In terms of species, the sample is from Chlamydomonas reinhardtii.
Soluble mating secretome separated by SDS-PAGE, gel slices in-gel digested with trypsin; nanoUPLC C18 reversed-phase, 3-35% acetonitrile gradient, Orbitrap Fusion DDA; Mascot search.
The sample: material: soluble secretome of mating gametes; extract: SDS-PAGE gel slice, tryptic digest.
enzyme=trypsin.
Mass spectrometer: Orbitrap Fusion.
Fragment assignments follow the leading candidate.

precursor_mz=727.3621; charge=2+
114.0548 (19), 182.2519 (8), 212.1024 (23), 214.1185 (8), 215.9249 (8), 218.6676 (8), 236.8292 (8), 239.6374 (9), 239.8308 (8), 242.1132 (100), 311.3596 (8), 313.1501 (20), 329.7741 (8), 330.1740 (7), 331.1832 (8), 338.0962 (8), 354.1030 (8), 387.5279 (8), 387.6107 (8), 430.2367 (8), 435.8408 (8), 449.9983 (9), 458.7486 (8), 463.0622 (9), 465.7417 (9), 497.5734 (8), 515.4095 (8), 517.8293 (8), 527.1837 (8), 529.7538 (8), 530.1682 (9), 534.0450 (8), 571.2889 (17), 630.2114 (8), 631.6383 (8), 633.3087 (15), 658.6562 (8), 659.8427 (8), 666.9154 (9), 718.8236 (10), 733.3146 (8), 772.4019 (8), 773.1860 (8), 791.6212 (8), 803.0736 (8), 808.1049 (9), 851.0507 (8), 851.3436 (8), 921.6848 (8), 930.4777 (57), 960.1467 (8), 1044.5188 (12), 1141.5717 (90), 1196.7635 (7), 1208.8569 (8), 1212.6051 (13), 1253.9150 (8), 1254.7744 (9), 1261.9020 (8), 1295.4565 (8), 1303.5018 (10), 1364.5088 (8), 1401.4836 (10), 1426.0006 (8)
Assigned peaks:
mz,ion
633.3087,y(5)
930.4777,y(8)
465.7417,y(8)(2+)
1044.5188,y(9)
1141.5717,y(10)
571.2889,y(10)(2+)
1212.6051,y(11)
114.0548,b(1)
242.1132,b(2)
313.1501,b(3)
214.1185,a(2)
212.1024,int PN
Sequences that fit:
#1 [Acetyl]-AQAPNPTVDELEK: 0.99
Molecular formula: C62H100N16O24 | Precursor mass error: +0.0 ppm | Bonds covered: 6 of 12 | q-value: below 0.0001 | Taxon: Chlamydomonas reinhardtii | Observed mass: 1452.710 Da | Order not shown by the fragments: P6-V8, D9-K13